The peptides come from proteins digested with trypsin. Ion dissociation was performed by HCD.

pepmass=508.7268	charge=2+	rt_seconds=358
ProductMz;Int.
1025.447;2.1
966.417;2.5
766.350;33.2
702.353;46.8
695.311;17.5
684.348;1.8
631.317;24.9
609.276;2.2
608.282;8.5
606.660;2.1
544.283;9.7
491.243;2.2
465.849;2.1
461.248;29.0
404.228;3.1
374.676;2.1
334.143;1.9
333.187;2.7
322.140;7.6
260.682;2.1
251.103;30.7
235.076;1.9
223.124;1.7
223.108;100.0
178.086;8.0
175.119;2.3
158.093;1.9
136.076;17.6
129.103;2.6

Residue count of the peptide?
Residues: 10.

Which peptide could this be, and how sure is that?
1. SYASM(ox)GAGTR (99%)

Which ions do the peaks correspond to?
| m/z | ion |
|---|---|
| 175.119 | y1 |
| 333.187 | y3 |
| 404.228 | y4 |
| 461.248 | y5 |
| 608.282 | y6 |
| 695.311 | y7 |
| 766.350 | y8 |
| 251.103 | b2 |
| 322.140 | b3 |
| 158.093 | y1-NH3 |
| 544.283 | y6-CH4SO |
| 631.317 | y7-CH4SO |
| 702.353 | y8-CH4SO |
| 374.676 | y8-H2O²⁺ |
| 223.108 | a2 |
| 235.076 | internal SM(ox) |
| 136.076 | imm. Y |

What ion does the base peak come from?
The ion observed at m/z 223.108 is a2. It represents the first 2 residues (SY), charge 1+, minus CO.